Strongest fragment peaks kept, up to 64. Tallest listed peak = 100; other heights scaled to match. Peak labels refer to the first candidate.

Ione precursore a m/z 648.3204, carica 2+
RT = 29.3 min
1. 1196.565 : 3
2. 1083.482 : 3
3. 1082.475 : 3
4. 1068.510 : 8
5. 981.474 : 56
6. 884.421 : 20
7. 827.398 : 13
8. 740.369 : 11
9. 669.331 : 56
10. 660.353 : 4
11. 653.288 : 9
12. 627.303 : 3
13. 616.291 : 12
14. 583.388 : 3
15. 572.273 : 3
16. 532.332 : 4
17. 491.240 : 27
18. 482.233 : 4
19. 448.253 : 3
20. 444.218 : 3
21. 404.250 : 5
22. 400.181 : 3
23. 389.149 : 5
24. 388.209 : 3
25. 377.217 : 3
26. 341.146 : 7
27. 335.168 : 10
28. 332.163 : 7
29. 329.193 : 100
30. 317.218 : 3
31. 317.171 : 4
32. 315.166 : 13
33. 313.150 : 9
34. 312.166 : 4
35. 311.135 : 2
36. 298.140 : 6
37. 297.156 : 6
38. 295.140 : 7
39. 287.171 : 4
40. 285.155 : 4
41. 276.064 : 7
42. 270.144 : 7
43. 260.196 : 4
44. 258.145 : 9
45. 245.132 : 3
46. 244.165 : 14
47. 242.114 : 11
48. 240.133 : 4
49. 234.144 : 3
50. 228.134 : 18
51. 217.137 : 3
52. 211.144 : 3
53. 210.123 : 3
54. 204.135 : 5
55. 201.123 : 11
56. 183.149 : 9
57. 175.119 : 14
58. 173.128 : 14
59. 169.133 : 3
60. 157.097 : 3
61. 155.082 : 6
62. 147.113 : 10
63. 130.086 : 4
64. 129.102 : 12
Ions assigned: internal PG 155.082 | internal LS-CO 173.128 | y1 175.119 | internal LS 201.123 | b3-H2O 210.123 | b3 228.134 | internal GLS-H2O 240.133 | internal SPG 242.114 | internal GLS 258.145 | a4 287.171 | b4-H2O 297.156 | y3-NH3 312.166 | internal PGSA 313.150 | b4 315.166 | y3 329.193 | internal PQD 341.146 | y4 444.218 | y10-H2O^2+ 482.233 | y10^2+ 491.240 | y5 572.273 | b8 627.303 | y6 669.331 | y7 740.369 | y8 827.398 | y9 884.421 | y10 981.474 | y11 1068.510
What it could be: {"GGLSPGSAPQDPGR": 0.99}
Modified residues: none; Formula: C53H86N18O20; Theoretical neutral mass: 1294.6266 Da; Precursor error: -0.3 ppm; Source protein: Probable G-protein coupled receptor 179 (GPR179, Q6PRD1); Protein positions: 1329-1342; Precursor neutral mass: 1294.626 Da

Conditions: The sample derives from Homo sapiens. Conditions of this sample: clinical group: histologically normal; time: adult; material: retina; extract: basic reversed-phase peptide fractionation; method: basic reversed-phase fractionation, LTQ Orbitrap Elite; fraction: 16. Enzyme used for proteolysis: trypsin. Fragment ions were generated by HCD.